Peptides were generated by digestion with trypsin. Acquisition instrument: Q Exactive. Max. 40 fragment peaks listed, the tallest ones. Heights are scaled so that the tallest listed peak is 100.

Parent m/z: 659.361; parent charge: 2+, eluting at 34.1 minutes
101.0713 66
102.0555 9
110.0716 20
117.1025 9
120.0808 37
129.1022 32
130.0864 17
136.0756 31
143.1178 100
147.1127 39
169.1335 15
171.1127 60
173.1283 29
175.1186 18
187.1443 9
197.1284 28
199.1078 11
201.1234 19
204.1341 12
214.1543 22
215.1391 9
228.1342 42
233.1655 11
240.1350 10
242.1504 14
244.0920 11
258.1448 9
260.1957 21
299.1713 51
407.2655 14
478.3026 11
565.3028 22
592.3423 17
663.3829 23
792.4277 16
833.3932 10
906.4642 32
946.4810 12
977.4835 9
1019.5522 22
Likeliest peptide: AVQLNEANAFLK
Estimated confidence: 99%
Formula: C59H96N16O18
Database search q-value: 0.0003
Stretches of unproven order: A1-V2
Marked peaks:
Q immonium 101.0713
E immonium 102.0555
F immonium 120.0808
y1-18 129.1022
y1-17 130.0864
a2 143.1178
y1 147.1127
b2 171.1127
QL-28 internal 214.1543
VQ internal 228.1342
QL internal 242.1504
NE internal 244.0920
y2 260.1957
b3 299.1713
y3 407.2655
y4 478.3026
y10-18^2 565.3028
y5 592.3423
y6 663.3829
y7 792.4277
y8 906.4642
y9 1019.5522